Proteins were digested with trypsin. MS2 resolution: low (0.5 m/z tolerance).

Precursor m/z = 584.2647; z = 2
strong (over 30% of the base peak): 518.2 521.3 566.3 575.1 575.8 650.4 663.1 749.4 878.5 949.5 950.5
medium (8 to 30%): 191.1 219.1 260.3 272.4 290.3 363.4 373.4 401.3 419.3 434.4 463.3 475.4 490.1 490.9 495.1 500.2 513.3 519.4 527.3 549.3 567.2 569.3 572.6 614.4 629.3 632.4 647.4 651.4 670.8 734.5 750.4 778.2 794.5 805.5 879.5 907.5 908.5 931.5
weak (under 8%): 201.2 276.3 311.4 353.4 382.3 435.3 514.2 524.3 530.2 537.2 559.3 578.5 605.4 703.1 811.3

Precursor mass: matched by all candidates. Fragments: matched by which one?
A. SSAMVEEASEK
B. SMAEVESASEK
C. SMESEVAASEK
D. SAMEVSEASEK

Pick B, SMAEVESASEK. Matching b and y ions: 6 for A, 16 for B, 10 for C and 12 for D.

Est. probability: 99%
Fragment annotation:
201.2 b2-H2O
219.1 b2
276.3 y2
290.3 b3
363.4 y3
401.3 b4-H2O
419.3 b4
434.4 y4
435.3 y4 iso1
475.4 y9++
500.2 b5-H2O
518.2 b5
521.3 y5
575.1 prec-H2O++
629.3 b6-H2O
632.4 y6-H2O
647.4 b6
650.4 y6
651.4 y6 iso1
749.4 y7
750.4 y7 iso1
805.5 b8
878.5 y8
879.5 y8 iso1
931.5 y9-H2O
949.5 y9
950.5 y9 iso1